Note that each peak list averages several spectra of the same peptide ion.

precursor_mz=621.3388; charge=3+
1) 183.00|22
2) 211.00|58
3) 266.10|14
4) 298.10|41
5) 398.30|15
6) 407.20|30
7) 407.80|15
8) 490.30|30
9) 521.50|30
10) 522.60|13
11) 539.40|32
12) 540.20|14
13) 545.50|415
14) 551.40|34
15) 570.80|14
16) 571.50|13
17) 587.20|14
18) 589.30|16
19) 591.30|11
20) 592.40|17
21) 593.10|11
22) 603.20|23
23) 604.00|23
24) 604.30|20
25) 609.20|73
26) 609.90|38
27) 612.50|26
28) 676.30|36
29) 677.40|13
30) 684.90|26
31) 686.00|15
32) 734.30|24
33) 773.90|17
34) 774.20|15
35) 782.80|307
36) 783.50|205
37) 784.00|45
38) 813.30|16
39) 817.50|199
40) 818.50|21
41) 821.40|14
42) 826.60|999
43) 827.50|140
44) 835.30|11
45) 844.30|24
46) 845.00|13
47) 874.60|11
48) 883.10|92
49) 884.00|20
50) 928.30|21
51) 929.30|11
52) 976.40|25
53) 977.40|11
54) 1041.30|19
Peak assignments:
y4+ 490.30
y6+ 676.30
y7++ 407.20
y8+ 928.30
y9++ 521.50
y12++ 684.90
y13++ 734.30
y14++ 782.80
y15++ 826.60
y15+++ 551.40
y16++ 883.10
b2+ 211.00
b3+ 298.10
b6+ 609.20
b16++ 844.30
y15-H2O++ 817.50
y15-H2O+++ 545.50
a2+ 183.00
y6+ M+1 677.40
y8+ M+1 929.30
Matches:
* PLSPVDLVIDHSVTVDR (confidence 0.99)
Molecular formula: C82H136N22O27
Backbone bonds with an ion: 12 of 16
Residues the ladder does not order: L7-V8, S12-V13, T14-D16

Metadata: The sample under study is from Escherichia coli. Fragmented using CID. Fragment m/z values are accurate only to about 0.5.